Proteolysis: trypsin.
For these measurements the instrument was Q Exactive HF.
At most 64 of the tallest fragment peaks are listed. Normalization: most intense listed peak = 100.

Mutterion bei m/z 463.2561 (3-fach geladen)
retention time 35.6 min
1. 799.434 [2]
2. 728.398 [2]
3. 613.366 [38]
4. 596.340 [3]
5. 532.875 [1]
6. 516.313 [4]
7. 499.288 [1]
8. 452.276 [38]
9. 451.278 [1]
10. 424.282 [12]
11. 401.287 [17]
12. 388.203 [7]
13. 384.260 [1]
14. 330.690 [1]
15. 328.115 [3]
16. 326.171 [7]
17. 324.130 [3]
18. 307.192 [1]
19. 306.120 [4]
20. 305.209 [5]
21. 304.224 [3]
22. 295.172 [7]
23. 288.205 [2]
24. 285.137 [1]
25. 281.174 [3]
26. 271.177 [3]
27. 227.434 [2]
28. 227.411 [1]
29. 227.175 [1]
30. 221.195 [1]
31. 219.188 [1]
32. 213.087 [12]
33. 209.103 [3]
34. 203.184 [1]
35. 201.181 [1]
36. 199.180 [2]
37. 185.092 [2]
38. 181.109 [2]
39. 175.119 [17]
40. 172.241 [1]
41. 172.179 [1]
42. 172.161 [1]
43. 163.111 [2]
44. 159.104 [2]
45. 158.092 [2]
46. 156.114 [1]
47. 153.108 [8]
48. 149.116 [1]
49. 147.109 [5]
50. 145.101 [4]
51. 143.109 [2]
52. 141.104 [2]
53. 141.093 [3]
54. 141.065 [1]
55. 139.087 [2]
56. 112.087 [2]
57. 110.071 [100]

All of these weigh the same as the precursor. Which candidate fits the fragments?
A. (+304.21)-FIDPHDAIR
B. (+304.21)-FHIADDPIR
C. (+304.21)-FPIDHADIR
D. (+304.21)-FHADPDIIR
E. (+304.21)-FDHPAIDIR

Answer: D

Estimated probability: 0.99
Assignments: 110.071 Imm-H, 112.087 Imm-R-NH3, 158.092 y1-NH3, 175.119 y1, 181.109 int(HA-CO), 185.092 int(DP-CO), 199.180 int(II-CO), 209.103 int(HA), 213.087 int(DP), 227.175 int(II), 271.177 y2-NH3, 288.205 y2, 295.172 b2++, 307.192 y5++, 324.130 int(HAD), 326.171 int(PDI), 328.115 int(DPD), 330.690 b3++, 384.260 y3-NH3, 388.203 b4++, 401.287 y3, 424.282 a1, 452.276 b1, 499.288 y4-NH3, 516.313 y4, 596.340 y5-NH3, 613.366 y5, 728.398 y6, 799.434 y7